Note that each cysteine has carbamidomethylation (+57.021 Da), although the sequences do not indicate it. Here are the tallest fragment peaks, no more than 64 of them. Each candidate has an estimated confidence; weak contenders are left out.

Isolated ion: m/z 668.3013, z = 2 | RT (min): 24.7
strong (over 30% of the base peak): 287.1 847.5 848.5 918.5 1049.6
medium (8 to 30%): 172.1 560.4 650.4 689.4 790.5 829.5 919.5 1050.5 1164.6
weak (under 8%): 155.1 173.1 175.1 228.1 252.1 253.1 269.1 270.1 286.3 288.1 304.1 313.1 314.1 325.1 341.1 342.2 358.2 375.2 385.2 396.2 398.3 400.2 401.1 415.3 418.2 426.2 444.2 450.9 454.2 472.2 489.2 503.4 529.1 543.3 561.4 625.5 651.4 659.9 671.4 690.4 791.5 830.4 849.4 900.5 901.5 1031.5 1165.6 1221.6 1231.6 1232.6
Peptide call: NGDMAGTEGQSLR
Conf.: 99%
Elemental formula: C51H86N18O22S; Calculated monoisotopic mass: 1334.5885 Da; Share of listed intensity explained: 82%; Precursor neutral mass: 1334.588 Da
Ion assignments: {"y1": 175.1, "y3": 375.2, "y4": 503.4, "y5": 560.4, "y6": 689.4, "y7": 790.5, "y8": 847.5, "y9": 918.5, "y10": 1049.6, "y11": 1164.6, "y12": 1221.6, "b2": 172.1, "b3": 287.1, "b4": 418.2, "b5": 489.2, "y3-NH3": 358.2, "y5-NH3": 543.3, "y6-H2O": 671.4, "y8-H2O": 829.5, "y9-H2O": 900.5, "b2-NH3": 155.1, "b3-H2O": 269.1, "b3-NH3": 270.1, "b4-H2O": 400.2, "b4-NH3": 401.1, "b5-NH3": 472.2, "b6-NH3": 529.1, "y5 isotope": 561.4, "y6 isotope": 690.4, "y7 isotope": 791.5, "y8 isotope": 848.5, "y9 isotope": 919.5, "y10 isotope": 1050.5, "y11 isotope": 1165.6}

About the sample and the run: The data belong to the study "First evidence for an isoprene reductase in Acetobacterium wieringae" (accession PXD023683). Sample conditions: organism: enrichment culture (Acetobacterium wieringae and Comamonas sp.); material: cells; medium: H2/bicarbonate minimal medium; treatment: isoprene; time: 10 days. Proteins were cut into peptides with trypsin. Data were collected with HCD fragmentation on Orbitrap Fusion Lumos. The fragment scans are low resolution (about ±0.5 m/z).